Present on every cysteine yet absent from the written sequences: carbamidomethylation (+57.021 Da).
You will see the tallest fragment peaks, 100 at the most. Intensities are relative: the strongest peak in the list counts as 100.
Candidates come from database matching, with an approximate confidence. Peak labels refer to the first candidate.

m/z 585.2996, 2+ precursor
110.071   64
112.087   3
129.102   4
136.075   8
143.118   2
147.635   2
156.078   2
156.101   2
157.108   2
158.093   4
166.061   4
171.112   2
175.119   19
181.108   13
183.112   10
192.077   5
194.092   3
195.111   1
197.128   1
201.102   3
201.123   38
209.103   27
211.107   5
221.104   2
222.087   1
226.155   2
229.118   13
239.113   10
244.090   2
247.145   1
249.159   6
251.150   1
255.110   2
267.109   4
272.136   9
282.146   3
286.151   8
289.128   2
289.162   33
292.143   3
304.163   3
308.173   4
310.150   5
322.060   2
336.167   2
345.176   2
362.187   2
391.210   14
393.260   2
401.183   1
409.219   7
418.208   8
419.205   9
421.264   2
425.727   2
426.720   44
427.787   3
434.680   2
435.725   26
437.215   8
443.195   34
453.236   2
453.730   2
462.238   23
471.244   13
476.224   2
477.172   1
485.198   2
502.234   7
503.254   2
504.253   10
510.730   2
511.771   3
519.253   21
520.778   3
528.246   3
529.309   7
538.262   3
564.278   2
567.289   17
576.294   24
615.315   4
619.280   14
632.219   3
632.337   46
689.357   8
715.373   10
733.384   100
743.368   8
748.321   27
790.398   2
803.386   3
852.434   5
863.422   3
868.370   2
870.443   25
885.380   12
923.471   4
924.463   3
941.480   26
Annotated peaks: imm. H at 110.071 | imm. R-NH3 at 112.087 | internal VA-CO at 143.118 | y1-H2O at 157.108 | y1-NH3 at 158.093 | internal VA at 171.112 | y1 at 175.119 | internal AH-CO at 181.108 | a2 at 201.123 | internal AH at 209.103 | b2-H2O at 211.107 | internal HT-H2O at 221.104 | b2 at 229.118 | internal HT at 239.113 | y2-NH3 at 272.136 | b3-H2O at 282.146 | y2 at 289.162 | internal AHT-H2O at 292.143 | internal VAH at 308.173 | internal AHT at 310.150 | a4 at 409.219 | y3 at 418.208 | b4-H2O at 419.205 | y7-H2O²⁺ at 426.720 | y7²⁺ at 435.725 | b4 at 437.215 | y8-H2O²⁺ at 462.238 | y8²⁺ at 471.244 | y9-H2O²⁺ at 511.771 | y4 at 519.253 | y9²⁺ at 520.778 | b5 at 538.262 | parent-H2O²⁺ at 576.294 | y5-NH3 at 615.315 | y5 at 632.337 | y6-H2O at 715.373 | y6 at 733.384 | y7-H2O at 852.434 | b8-H2O at 863.422 | y7 at 870.443 | y8-H2O at 923.471 | y8-NH3 at 924.463 | y8 at 941.480
Assignment: EVAHTLTENR
Chance of being right: 0.99
Modifications: none; Chemical formula: C48H80N16O18; Calculated mass: 1168.5836 Da; Precursor error: +0.9 ppm; Explained intensity: 71%; Backbone bonds with an ion: 9 of 9; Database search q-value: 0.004; Source protein: RAC-alpha serine/threonine-protein kinase (AKT1, P31749); Species: Homo sapiens; Measured neutral mass: 1168.585 Da; Order taken from the database: none

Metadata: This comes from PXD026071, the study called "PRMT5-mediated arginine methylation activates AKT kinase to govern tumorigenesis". The analysed material came from Homo sapiens. Sample details: strain: HEK293T; material: cells; genotype: HA-AKT1 overexpression; time: 48 h post transfection; extract: HA immunoprecipitation, AKT1 gel band. The enzyme used for digestion was trypsin. Measured on Orbitrap Fusion Lumos (HCD).